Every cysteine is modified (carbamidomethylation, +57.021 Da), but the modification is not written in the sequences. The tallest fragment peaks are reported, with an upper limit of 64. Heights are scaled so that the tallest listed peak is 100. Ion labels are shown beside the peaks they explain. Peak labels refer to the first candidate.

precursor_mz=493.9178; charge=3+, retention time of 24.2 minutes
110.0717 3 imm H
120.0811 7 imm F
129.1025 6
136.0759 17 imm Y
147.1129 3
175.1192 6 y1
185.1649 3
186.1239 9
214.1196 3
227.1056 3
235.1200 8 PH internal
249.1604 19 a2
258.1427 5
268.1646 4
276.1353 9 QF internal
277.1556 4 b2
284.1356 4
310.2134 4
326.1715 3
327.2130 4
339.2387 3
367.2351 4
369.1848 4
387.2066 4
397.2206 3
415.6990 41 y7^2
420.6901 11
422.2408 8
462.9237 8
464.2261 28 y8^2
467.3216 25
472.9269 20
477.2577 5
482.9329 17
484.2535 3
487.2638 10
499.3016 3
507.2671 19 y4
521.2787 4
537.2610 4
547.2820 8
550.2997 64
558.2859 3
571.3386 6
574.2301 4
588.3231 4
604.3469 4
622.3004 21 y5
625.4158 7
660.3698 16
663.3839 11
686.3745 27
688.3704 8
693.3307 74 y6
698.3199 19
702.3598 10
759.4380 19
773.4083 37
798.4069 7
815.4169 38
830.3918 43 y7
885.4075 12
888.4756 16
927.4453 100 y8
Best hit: LYIYPHADQFGR
How sure: 0.99
Modifications: none | Elemental formula: C70H98N18O18 | Calculated monoisotopic mass: 1478.7306 Da | Mass error: +0.6 ppm | Share of listed intensity explained: 44% | Backbone bonds with an ion: 7 of 11 | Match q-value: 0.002 | Residues the ladder does not order: L1-Y2, I3-Y4, Q9-G11

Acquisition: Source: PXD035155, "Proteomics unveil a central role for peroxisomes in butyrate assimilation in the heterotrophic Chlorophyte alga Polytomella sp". The sample comes from Polytomella sp. SAG 198.80. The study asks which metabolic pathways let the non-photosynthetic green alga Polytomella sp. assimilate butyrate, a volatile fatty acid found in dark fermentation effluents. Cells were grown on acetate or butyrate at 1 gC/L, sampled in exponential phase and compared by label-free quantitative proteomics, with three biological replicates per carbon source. Sample details: strain: SAG 198.80; material: cells; medium: HAP medium with acetate (1 gC/L); time: exponential growth phase. Protein digestion was performed with trypsin. Instrument used: Q Exactive HF.